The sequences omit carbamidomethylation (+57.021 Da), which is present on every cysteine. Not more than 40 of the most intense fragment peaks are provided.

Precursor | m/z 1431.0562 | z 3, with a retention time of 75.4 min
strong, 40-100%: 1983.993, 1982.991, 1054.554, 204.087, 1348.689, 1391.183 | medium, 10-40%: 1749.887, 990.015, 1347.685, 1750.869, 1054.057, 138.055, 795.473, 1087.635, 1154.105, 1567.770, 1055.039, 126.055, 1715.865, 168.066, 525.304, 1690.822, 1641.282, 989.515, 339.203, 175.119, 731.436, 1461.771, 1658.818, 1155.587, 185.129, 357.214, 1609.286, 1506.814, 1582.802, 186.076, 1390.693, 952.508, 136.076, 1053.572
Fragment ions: 175.119 y1 | 1749.887 y15 | 1567.770 y27^2+ | 1641.282 y28^2+ | 1690.822 y29^2+ | 185.129 b2 | 357.214 b4 | 1609.286 y28-CH4SO^2+ | 1658.818 y29-CH4SO^2+ | 339.203 b4-H2O | 1582.802 b15-H2O | 136.076 immonium Y
First choice: ALATLNDVIVM(ox)AQEDQILTTTFHPELSGTTSIHEYFLR - 60%

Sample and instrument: Sample details: organism: Metallosphaera javensis; material: whole cells; treatment: none (host monoculture). The proteins underwent trypsin digestion. Fragment spectra were generated by HCD and measured on Orbitrap Exploris 480.